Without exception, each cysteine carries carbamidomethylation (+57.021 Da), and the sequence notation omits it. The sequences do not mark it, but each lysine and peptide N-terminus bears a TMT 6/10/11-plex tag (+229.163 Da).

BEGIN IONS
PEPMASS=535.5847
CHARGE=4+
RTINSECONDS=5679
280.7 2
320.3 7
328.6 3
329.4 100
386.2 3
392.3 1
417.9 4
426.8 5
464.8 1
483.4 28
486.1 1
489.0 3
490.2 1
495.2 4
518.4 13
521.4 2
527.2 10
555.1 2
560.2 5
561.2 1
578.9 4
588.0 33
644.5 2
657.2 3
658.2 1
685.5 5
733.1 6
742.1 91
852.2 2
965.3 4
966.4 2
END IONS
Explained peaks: 560.2 y3 +PSK, 657.2 y4 +P, 329.4 y4^2, 588.0 y9^2, 644.5 y10^2 +L, 555.1 b3 +EPV, 965.3 b7, 483.4 b7^2, 685.5 b11^2, 742.1 b12^2 +I, 527.2 a3, 561.2 y3 13C, 658.2 y4 13C, 966.4 b7 13C
Proposed sequence: EPVPSILPPPLIPPSK
P(correct): 90%
Calculated monoisotopic mass: 2138.3121 Da
Explained intensity: 82%
Cleavages seen: 6 of 15
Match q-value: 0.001
Source protein: Epidermal growth factor receptor substrate 15-like 1 (Eps15l1, Q60902)
Residues: 198-213
Species: Mus musculus
Neutral mass: 2138.310 Da
Stretches of unproven order: E1-V3, P4-I6, P8-L11, P14-K16

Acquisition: The sample is from Mus musculus. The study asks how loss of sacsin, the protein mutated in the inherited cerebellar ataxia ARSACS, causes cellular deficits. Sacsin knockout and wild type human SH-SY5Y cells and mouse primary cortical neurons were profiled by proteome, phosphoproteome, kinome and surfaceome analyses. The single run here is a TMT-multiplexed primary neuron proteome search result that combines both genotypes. Proteins were subjected to digestion with trypsin. Fragmentation = CID. Fragment masses are of low resolution, good to about 0.5 m/z.